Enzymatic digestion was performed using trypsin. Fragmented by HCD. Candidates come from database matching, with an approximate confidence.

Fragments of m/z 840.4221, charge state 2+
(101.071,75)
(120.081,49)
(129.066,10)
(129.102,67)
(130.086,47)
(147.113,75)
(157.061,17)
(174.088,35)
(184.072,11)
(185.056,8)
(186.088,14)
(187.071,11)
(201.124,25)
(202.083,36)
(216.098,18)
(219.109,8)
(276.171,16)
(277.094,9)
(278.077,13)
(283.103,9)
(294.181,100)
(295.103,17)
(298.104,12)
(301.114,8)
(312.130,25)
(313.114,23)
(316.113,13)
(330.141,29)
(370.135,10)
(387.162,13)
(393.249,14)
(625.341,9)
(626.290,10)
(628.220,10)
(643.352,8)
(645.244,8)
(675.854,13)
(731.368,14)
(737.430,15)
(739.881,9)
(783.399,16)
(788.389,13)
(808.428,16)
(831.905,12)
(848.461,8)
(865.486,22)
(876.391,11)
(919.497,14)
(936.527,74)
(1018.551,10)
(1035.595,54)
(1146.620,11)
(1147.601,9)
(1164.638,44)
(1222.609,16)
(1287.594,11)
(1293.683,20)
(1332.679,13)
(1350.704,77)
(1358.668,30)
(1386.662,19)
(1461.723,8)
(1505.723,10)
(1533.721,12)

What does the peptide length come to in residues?
The peptide has 15 residues.

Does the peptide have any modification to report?
No, none to report.

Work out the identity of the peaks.
immonium Q 101.071
immonium F 120.081
y1-H2O 129.102
y1-NH3 130.086
y1 147.113
a2 174.088
b2-H2O 184.072
b2-NH3 185.056
int(QG) 186.088
int(GE) 187.071
int(TV) 201.124
b2 202.083
int(SQ) 216.098
y2-H2O 276.171
y2 294.181
int(GEE-H2O) 298.104
b3-H2O 312.130
b3-NH3 313.114
int(GEE) 316.113
b3 330.141
b4-NH3 370.135
b4 387.162
y3 393.249
b6-NH3 628.220
b6 645.244
y12++ 675.854
y13-NH3++ 731.368
y6 737.430
y13++ 739.881
y14++ 783.399
p-NH3++ 831.905
y7-NH3 848.461
y7 865.486
y8-NH3 919.497
y8 936.527
y9 1035.595
y10-H2O 1146.620
y10-NH3 1147.601
y10 1164.638
b12 1287.594
y11 1293.683
y12-H2O 1332.679
y12 1350.704
a13 1358.668
b13 1386.662
y13-NH3 1461.723
b14 1533.721

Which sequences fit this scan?
NSQGEEVAQRSTVFK (confidence 99%)

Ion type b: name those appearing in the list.
b2, b3, b4, b6, b12, b13 and b14.

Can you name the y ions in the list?
y1, y2, y3, y6, y7, y8, y9, y10, y11, y12, y13 and y14.

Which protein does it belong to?
Lamin-B1 (Lmnb1, P14733), residues 534 to 548.

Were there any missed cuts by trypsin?
Missed sites: 1, after R10.